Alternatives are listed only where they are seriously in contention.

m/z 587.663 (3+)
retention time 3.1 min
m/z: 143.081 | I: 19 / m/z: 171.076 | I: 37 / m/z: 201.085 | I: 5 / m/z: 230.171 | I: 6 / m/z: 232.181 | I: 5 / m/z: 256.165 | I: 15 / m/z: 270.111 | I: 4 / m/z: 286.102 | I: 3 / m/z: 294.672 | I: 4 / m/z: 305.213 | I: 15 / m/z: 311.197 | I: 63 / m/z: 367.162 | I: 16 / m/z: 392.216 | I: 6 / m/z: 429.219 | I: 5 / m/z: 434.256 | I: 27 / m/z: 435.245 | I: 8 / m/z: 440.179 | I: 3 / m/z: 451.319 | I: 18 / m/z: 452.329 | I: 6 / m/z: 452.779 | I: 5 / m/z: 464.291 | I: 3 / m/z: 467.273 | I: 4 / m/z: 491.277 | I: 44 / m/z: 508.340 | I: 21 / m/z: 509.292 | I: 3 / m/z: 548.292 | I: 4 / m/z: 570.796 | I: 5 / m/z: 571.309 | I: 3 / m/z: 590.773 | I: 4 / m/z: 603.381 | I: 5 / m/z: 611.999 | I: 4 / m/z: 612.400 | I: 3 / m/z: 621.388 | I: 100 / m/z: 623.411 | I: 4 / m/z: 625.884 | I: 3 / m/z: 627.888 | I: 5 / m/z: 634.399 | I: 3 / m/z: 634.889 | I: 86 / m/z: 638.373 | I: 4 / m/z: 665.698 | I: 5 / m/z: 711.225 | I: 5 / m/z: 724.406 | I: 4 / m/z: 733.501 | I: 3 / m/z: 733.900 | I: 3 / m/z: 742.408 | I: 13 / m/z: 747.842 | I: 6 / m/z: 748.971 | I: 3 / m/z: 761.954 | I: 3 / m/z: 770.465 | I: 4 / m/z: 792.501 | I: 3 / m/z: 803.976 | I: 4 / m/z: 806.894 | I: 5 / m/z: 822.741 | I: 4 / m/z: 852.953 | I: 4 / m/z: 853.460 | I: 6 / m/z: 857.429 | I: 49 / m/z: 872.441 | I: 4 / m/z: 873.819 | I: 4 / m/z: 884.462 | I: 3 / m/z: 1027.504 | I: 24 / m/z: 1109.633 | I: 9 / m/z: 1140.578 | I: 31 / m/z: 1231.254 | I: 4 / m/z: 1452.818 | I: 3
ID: (tmtpro)-EGPPGDP(ox)GLP(ox)GK(tmtpro) - fair, 75%
Marked peaks:
y3	621.388
y3++	311.197
b6	857.429
b2	491.277
int P(ox)G	171.076
b9	1140.578
b1	434.256
b8	1027.504
y2	508.340
int P(ox)G-CO	143.081
y1	451.319
int PPGD	367.162
whole tag	305.213
b5	742.408
y6++	452.779
y3-H2O	603.381
int GDP(ox)	286.102
int PGDP(ox)G	440.179

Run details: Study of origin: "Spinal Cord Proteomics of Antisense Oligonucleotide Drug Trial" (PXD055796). The biological material was derived from Homo sapiens. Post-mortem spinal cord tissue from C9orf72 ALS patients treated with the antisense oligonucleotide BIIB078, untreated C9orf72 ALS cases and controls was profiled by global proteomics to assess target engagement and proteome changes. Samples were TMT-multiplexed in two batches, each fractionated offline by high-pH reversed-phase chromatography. Protein cleavage by trypsin. Instrument used: Orbitrap Astral. Fragmentation used: HCD.